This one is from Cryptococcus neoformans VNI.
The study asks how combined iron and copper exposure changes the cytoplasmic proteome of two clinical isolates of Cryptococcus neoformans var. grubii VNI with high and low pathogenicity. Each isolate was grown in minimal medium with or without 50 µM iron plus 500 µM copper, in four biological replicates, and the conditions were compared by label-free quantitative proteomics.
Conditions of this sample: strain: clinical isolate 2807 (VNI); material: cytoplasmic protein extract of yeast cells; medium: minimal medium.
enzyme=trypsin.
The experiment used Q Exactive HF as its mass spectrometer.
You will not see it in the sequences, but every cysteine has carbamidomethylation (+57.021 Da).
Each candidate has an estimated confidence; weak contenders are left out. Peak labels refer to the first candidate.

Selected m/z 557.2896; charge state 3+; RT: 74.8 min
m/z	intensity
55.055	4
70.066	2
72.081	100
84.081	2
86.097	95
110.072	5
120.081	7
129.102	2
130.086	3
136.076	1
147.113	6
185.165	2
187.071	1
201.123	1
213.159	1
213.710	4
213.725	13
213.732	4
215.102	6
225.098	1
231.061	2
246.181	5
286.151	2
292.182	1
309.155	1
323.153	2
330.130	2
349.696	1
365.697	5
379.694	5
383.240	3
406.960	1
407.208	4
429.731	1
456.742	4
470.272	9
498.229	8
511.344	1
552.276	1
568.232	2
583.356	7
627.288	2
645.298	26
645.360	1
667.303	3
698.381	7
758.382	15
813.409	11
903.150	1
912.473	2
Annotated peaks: y1 147.113, y2 246.181, y3 383.240, y4 470.272, y5 583.356, y5^2 292.182, y6 698.381, y6^2 349.696, y7 813.409, y7^2 407.208, y8 912.473, y8^2 456.742, b2 286.151, b4 498.229, b5 645.298, b5^2 323.153, b6 758.382, b6^2 379.694, y1-18 129.102, y1-17 130.086, b5-18 627.288, internal-LV-28 185.165, internal-LS 201.123, internal-LV 213.159, internal-VD 215.102, internal-SH 225.098, internal-DD 231.061, internal-VDD 330.130, P immonium 70.066, V immonium 72.081, K-17 immonium 84.081, L/I immonium 86.097, H immonium 110.072, F immonium 120.081
Rank 1: ERPDFLVDDLSHVK (prob. 0.99)
Monoisotopic mass: 1668.8471 Da
Matched intensity: 89%
Bond coverage: 11 of 13
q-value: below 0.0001
From protein: Probable phosphatase HAD1 (HAD1, J9VX38)
Protein's organism: Cryptococcus neoformans
Measured neutral mass: 1668.847 Da